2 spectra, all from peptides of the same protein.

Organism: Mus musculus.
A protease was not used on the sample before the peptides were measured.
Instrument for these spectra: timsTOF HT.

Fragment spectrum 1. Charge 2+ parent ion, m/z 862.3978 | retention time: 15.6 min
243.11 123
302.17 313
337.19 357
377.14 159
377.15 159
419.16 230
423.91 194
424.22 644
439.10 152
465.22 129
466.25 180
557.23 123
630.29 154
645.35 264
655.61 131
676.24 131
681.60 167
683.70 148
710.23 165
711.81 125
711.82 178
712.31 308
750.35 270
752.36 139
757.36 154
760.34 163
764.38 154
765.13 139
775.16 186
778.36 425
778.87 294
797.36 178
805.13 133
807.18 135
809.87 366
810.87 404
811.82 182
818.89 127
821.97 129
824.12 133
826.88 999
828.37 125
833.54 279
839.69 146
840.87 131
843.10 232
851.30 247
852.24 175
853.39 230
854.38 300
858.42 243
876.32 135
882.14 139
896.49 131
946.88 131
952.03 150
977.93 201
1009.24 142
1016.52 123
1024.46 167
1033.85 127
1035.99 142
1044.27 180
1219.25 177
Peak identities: 302.17 is y3 | 750.35 is y7 | 778.36 is y15²⁺ | 826.88 is y16²⁺ | 337.19 is b4 | 424.22 is b5 | 630.29 is b13²⁺ | 711.82 is b14²⁺ | 760.34 is b15²⁺ | 809.87 is b16²⁺ | 853.39 is parent-H2O²⁺ | 712.31 is b14²⁺ iso1
Proposed sequence: APPASGNQNHPGMYPVS
Confidence: 0.99

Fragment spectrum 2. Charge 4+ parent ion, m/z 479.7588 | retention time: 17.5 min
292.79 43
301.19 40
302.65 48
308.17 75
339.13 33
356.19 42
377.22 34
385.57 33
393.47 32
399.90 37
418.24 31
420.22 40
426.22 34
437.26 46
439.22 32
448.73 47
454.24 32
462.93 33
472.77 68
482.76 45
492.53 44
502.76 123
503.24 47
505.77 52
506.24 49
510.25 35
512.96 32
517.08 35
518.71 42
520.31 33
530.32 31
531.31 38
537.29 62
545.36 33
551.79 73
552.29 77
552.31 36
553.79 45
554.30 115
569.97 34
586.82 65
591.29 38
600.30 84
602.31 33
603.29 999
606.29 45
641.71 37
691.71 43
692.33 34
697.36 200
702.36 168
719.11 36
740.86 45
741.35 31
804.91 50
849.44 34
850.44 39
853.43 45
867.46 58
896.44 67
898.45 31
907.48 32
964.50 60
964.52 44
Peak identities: 506.24 is y4 | 603.29 is y5 | 702.36 is y6 | 420.22 is y7²⁺ | 896.44 is y8 | 448.73 is y8²⁺ | 553.79 is y10²⁺ | 697.36 is y13²⁺ | 740.86 is y14²⁺ | 804.91 is y15²⁺ | 853.43 is y16²⁺ | 907.48 is b9 | 454.24 is b9²⁺ | 600.30 is PKSTGE internal
Proposed sequence: LPPKSTGEPLGHVPARME
Confidence: 0.99

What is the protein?
Lipoma-preferred partner homolog (Lpp, Q8BFW7).

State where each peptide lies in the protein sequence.
LPPKSTGEPLGHVPARME (7-24), APPASGNQNHPGMYPVS (334-350).

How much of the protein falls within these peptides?
35 of 613 residues, which is 6%.